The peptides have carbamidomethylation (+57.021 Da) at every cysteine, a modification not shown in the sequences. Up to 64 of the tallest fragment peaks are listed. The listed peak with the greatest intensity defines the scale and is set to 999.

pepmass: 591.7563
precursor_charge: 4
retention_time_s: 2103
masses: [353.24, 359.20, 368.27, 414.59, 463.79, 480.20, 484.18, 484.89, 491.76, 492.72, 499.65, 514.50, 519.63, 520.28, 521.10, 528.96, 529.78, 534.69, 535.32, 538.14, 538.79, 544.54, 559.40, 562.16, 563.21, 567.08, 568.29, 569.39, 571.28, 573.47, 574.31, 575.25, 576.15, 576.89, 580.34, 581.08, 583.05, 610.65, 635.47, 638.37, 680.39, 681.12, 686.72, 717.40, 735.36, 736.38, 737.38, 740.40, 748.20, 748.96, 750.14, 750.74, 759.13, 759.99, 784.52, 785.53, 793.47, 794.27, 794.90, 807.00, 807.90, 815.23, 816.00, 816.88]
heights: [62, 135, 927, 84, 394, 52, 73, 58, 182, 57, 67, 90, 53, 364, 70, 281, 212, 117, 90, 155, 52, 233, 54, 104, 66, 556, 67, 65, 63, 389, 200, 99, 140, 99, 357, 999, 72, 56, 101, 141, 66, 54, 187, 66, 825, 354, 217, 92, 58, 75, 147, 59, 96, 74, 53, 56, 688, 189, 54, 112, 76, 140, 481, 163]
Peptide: unassigned
Observed mass: 2362.996 Da

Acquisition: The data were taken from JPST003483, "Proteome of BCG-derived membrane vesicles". The sample comes from Mycobacterium tuberculosis variant bovis BCG. Recorded for this sample: strain: BCG; material: membrane vesicles; extract: SDS-PAGE in-gel tryptic digest. The digesting enzyme was trypsin. Spectra from LTQ Orbitrap Velos Pro. Expect fragment mass errors of up to 0.5 m/z.